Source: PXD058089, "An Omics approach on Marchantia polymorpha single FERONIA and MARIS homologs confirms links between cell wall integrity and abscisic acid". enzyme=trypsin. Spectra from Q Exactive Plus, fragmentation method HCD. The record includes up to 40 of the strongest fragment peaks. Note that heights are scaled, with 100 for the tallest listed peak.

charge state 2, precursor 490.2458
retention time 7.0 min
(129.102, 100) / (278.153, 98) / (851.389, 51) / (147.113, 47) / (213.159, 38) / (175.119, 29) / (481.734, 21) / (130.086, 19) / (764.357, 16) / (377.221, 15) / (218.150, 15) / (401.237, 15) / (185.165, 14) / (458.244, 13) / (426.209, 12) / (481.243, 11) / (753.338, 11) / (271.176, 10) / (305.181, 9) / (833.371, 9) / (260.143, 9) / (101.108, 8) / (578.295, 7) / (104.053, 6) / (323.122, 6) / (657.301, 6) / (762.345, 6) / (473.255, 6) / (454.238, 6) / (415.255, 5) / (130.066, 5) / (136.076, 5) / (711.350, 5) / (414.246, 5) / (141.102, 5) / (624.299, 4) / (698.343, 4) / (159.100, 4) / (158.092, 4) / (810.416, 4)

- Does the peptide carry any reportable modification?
  No modifications to list.

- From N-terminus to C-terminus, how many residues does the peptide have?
  9 residues long.

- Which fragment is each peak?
  101.11: a1
129.10: y1-H2O
130.09: y1-NH3
147.11: y1
218.15: y2
305.18: y3
473.26: y4-H2O
481.24: precursor-H2O++
481.73: precursor-NH3++
578.30: y5
657.30: b6-H2O
762.35: b7
764.36: y7
833.37: b8
851.39: y8

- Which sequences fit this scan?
  1) KSGESWSAK	very high, 99%

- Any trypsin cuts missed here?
  1 missed: after K1.

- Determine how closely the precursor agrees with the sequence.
  The expected m/z is 490.2458, making the error 0.0 ppm.

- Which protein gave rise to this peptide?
  60S acidic ribosomal protein P3 (AXG93_2834s1060, A0A176WHU5), residues 10 to 18.